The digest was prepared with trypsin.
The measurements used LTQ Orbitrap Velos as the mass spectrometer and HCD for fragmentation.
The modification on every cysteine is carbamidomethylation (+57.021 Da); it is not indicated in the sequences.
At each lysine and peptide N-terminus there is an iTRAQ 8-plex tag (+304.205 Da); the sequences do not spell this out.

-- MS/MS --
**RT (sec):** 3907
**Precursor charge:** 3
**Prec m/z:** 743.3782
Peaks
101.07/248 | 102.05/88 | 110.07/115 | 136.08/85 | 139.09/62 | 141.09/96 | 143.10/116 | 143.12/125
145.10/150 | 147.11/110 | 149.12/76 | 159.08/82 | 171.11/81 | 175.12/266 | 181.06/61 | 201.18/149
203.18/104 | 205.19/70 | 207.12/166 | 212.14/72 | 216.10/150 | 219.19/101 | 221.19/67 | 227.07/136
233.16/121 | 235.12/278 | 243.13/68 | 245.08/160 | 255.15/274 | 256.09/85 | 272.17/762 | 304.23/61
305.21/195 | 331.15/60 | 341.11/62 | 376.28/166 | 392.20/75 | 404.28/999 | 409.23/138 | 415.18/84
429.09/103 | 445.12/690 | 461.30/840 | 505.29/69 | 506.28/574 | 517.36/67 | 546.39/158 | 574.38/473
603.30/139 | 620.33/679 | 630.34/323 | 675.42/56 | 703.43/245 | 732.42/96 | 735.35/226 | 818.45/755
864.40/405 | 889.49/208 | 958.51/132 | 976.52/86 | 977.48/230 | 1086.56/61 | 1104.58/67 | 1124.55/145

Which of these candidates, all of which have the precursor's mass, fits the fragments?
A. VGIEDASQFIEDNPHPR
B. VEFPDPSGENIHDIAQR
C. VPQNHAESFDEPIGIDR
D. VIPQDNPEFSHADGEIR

Candidate A, VGIEDASQFIEDNPHPR.

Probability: 99%
Interpreted peaks:
m/z 404.28: b1
m/z 461.30: b2
m/z 272.17: y2
m/z 818.45: b5
m/z 620.33: y5
m/z 506.28: y4
m/z 574.38: b3
m/z 864.40: y7
m/z 235.12: int. PH
m/z 255.15: y2-NH3
m/z 175.12: y1
m/z 101.07: imm(Q)
m/z 703.43: b4
m/z 977.48: y8
m/z 735.35: y6
m/z 889.49: b6
m/z 305.21: intact tag
m/z 207.12: int. PH-CO
m/z 376.28: a1
m/z 245.08: int. ED
m/z 546.39: a3
m/z 216.10: int. SQ
m/z 1124.55: y9
m/z 603.30: y5-NH3
m/z 409.23: y3
m/z 227.07: int. ED-H2O
m/z 958.51: b7-H2O
m/z 143.12: int. GI-CO
m/z 110.07: imm(H)
m/z 102.05: imm(E)
m/z 976.52: b7
m/z 415.18: int. GIED
m/z 159.08: int. AS
m/z 171.11: int. GI
m/z 392.20: y3-NH3
m/z 243.13: int. IE
m/z 1104.58: b8
m/z 1086.56: b8-H2O
m/z 675.42: a4